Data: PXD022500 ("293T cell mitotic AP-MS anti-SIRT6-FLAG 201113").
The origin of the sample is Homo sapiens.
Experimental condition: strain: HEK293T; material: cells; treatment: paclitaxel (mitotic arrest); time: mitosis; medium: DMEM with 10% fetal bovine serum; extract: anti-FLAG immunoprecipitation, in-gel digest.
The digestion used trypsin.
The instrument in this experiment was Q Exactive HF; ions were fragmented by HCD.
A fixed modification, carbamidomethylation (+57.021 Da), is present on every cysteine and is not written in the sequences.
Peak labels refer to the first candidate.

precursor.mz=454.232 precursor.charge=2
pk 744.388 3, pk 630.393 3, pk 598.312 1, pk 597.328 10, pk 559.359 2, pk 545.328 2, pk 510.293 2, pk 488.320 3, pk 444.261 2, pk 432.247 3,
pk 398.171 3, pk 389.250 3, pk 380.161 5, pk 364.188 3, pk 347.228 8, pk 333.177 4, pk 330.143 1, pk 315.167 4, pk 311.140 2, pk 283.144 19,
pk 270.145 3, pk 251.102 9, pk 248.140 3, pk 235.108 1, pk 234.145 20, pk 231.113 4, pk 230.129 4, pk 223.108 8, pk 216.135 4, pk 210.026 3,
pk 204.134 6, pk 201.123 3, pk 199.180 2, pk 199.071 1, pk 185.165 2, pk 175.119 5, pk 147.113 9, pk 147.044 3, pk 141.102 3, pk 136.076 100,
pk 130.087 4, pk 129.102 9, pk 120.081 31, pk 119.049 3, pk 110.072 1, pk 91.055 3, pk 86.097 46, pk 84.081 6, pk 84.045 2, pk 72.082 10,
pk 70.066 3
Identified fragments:
147.113 y1
234.145 y2
347.228 y3
510.293 y4
597.328 y5
744.388 y6
311.140 b2
398.171 b3
129.102 y1-H2O
130.087 y1-NH3
216.135 y2-H2O
364.188 y6-NH3++
380.161 b3-H2O
283.144 a2
201.123 internal LS
223.108 internal SY-CO
235.108 internal FS
251.102 internal SY
84.081 K-NH3 immonium
86.097 L/I immonium
120.081 F immonium
136.076 Y immonium
Peptide call: YFSYLSK, 99%
PTMs: none
Chemical formula: C45H62N8O12
Calculated mass: 906.4487 Da
Matched intensity: 77%
Source protein: RNA polymerase-associated protein CTR9 homolog (CTR9, Q6PD62)
Species: Homo sapiens